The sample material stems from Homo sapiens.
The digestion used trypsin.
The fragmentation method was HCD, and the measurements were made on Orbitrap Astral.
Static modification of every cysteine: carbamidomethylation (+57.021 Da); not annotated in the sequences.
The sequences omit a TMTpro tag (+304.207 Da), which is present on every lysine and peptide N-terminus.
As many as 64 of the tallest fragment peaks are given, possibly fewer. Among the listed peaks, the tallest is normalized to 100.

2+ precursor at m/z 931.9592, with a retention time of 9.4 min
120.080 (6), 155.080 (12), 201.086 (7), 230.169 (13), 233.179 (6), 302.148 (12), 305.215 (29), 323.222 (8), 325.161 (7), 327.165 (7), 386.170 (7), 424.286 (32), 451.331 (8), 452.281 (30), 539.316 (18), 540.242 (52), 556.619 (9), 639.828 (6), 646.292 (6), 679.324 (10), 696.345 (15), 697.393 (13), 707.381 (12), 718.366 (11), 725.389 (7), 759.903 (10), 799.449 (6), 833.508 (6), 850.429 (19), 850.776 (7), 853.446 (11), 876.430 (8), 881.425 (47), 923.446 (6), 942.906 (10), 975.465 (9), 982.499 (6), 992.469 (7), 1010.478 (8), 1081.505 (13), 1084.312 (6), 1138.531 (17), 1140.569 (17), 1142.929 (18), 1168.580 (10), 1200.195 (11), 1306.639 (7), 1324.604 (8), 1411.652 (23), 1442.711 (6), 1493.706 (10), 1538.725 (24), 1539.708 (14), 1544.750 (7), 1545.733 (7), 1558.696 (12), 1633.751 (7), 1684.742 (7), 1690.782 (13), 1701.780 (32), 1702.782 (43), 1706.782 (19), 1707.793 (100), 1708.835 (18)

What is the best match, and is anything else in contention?
FSWGAEGQRPGFGY
Match probability: 99%
Other possibilities: n/a

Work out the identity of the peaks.
m/z 120.08: immonium F
m/z 302.15: internal PGF
m/z 305.22: intact tag
m/z 386.17: y3
m/z 424.29: a1
m/z 452.28: b1
m/z 539.32: b2
m/z 540.24: y5
m/z 679.32: y6-17
m/z 696.35: y6
m/z 697.39: a3
m/z 707.38: b3-18
m/z 725.39: b3
m/z 853.45: b5
m/z 881.43: y8
m/z 923.45: prec-17^2
m/z 982.50: b6
m/z 992.47: y9-18
m/z 1010.48: y9
m/z 1081.51: y10
m/z 1138.53: y11
m/z 1306.64: b9-17
m/z 1324.60: y12
m/z 1411.65: y13